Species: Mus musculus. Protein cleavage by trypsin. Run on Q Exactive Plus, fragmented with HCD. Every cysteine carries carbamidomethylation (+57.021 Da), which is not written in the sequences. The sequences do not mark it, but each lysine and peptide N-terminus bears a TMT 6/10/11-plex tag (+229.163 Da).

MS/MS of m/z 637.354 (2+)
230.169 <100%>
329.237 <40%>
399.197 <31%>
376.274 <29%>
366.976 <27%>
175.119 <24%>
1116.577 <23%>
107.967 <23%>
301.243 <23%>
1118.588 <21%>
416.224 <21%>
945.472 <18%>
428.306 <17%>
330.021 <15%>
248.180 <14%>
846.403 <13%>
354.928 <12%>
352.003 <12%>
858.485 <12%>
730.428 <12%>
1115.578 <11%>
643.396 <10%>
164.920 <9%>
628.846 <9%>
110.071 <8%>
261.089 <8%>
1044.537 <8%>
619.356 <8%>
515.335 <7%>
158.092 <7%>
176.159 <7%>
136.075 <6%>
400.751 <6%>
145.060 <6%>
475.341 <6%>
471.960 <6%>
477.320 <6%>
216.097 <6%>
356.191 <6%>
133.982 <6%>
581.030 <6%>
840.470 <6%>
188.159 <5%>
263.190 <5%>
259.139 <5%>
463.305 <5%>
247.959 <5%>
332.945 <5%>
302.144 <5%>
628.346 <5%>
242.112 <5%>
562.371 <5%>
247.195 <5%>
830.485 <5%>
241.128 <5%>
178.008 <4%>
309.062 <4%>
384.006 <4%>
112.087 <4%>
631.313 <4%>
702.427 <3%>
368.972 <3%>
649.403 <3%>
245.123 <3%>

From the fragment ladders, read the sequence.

Precursor m/z 637.354 at 2+ works out to 1272.693 Da neutral mass.

y series from the C-terminal end, starting value H2O + H+ (19.018):
y1 175.119: +156.101 = R
y 416.224: +241.105 = an unread stretch
y 631.313: +215.089 = possibly N + T, or Q + S (order not shown)
y 846.403: +215.090 = possibly N + T, or Q + S (order not shown)
y 945.472: +99.069 = V
MH+ exceeds the last y ion by 328.23, corresponding to V with the terminal +229.16

Beginning at a proton (1.007), read the b ions from the N-terminus:
b1 329.237: +328.230 = V with the terminal +229.16
b2 428.306: +99.069 = V
b3 515.335: +87.029 = S
b4 643.396: +128.061 = Q
b5 730.428: +87.032 = S
b6 858.485: +128.057 = Q

Combined: VVSQSQ(241.105 Da)R. These steps give only the mass of each gap.

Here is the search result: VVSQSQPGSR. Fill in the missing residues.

Gap 241.105 -> PGS (241.106)
The peptide's calculated mass is 1272.699 Da.

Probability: 0.99
What each peak is:
175.119 y1
416.224 y4
631.313 y6
846.403 y8
945.472 y9
329.237 b1
428.306 b2
515.335 b3
643.396 b4
730.428 b5
858.485 b6
158.092 y1-NH3
245.123 y2-NH3
302.144 y3-NH3
399.197 y4-NH3
840.470 b6-H2O
301.243 a1
628.346 precursor-H2O(2+)
628.846 precursor-NH3(2+)
242.112 PGS internal
112.087 imm. R-NH3
230.169 intact tag